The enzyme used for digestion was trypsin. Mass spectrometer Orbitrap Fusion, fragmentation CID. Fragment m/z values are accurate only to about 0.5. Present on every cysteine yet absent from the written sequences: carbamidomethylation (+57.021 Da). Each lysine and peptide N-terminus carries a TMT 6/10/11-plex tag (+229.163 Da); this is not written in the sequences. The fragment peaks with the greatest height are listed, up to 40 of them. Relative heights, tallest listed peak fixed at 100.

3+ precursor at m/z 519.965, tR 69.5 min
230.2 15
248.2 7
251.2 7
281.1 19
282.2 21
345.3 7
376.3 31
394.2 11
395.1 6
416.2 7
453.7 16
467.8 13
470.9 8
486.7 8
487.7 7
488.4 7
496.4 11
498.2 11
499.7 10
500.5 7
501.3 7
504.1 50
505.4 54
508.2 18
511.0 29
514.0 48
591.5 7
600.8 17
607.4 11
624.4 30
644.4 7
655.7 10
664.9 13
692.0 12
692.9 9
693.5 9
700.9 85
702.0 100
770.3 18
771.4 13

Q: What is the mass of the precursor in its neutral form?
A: 1556.873 Da [(m/z − 1.00728) × 3].

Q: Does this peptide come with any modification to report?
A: None.

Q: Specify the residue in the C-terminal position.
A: Lysine, i.e. K.

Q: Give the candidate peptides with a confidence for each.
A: DRGTQFTFK
Confidence in the match: near certain, 99%

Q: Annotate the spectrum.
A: y2-H2O 505.4, precursor-H2O+++ 514.0, y1 376.3, y3 624.4, b6++ 467.8, y8++ or y3-NH3 607.4, b5++ 394.2, b1 345.3, b2++ 251.2